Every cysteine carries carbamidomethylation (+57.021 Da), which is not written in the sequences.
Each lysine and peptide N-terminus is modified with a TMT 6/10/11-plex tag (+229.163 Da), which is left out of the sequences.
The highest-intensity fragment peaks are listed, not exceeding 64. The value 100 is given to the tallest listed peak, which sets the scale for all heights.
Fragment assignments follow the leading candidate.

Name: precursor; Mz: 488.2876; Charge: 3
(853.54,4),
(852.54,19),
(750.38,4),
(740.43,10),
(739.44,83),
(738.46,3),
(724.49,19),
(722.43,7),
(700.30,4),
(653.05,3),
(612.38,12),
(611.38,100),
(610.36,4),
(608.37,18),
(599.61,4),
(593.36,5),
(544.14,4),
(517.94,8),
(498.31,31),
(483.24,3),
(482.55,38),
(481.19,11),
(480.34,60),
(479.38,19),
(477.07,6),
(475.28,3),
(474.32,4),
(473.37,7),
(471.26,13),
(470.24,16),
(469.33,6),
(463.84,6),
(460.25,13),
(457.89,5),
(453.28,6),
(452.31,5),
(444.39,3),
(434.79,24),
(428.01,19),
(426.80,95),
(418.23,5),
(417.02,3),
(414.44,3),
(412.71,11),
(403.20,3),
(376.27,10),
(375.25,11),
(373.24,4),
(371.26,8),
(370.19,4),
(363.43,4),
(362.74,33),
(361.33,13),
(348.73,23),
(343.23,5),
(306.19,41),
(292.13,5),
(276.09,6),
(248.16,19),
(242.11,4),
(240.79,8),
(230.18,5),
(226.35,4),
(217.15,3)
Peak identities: y4 (611.38); y4^2 (306.19); y5 (724.49); y5^2 (362.74); b1 (343.23); b2 (480.34); b2^2 (240.79); b5 (739.44); b6 (852.54); b6^2 (426.80); y4-H2O (593.36); b5-H2O^2 (361.33); a2 (452.31); p-H2O^3 (482.55); b2 M+1 (481.19); y4 M+1 (612.38); b5 M+1 (740.43); b6 M+1 (853.54)
Proposed sequence: LHASTIWHLR
Probability correct: 0.80
Measured neutral mass: 1461.841 Da

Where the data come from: The origin of the sample is Homo sapiens. Recorded for this sample: fraction: 17. Digestion: trypsin. Spectra were recorded on Orbitrap Fusion Lumos using CID fragmentation. MS2 resolution: low (0.5 m/z tolerance).